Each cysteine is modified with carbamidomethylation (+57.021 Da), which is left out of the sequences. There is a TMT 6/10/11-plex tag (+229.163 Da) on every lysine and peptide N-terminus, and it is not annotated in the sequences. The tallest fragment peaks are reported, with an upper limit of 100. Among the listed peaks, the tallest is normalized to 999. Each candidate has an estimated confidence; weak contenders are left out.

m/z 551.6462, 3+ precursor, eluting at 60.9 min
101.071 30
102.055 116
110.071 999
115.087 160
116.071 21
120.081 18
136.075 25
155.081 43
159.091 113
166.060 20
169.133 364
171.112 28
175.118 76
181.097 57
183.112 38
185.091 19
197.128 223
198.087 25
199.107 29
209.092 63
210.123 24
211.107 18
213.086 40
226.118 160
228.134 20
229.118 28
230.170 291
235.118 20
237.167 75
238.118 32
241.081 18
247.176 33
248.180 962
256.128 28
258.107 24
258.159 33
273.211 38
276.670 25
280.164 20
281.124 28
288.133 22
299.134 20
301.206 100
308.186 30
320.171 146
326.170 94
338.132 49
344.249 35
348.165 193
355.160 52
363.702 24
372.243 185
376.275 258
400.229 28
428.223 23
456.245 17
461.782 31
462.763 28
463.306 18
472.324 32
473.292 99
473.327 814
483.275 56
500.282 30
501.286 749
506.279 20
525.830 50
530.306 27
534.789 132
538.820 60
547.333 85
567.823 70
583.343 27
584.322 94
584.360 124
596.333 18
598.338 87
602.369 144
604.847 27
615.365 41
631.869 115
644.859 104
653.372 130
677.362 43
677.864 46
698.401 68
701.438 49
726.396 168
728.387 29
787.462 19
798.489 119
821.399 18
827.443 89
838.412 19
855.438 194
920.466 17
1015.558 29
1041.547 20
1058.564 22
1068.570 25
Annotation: 376.275 [y1 +K], 473.327 [y2 +P], 237.167 [y2^2], 602.369 [y3 +E], 701.438 [y4 +V], 798.489 [y5 +P], 301.206 [b1 +A], 372.243 [b2 +A], 501.286 [b3 +E], 598.338 [b4 +P], 726.396 [b5 +Q], 855.438 [b6 +E], 584.360 [y3-18], 567.823 [y8-18^2], 483.275 [b3-18], 838.412 [b6-17], 273.211 [a1], 344.249 [a2], 473.292 [a3], 698.401 [a5], 827.443 [a6], 326.170 [EPV internal], 355.160 [EPQ internal], 101.071 [imm Q], 102.055 [imm E], 230.170 [intact tag]
Sequence: AAEPQEPVEPK
Est. probability: 99%
Mods: only the fixed ones
Chemical formula: C68[13C]8H123N15[15N]2O23
Matched intensity: 42%
Cleavages seen: 10 of 10
Protein's organism: Mus musculus
Measured neutral mass: 1651.917 Da
Order taken from the database: none

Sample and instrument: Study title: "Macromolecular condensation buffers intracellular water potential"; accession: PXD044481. The sample is from Mus musculus. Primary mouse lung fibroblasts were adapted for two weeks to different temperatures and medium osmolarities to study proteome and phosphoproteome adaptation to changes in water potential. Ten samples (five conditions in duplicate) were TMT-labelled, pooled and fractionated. Experimental condition: material: primary lung fibroblasts; tmt channels: control, hypoosmotic, hyperosmotic, low temperature, high temperature (duplicates) mixed in one run. The sample was digested using trypsin. The fragmentation method was HCD, and the measurements were made on Q Exactive.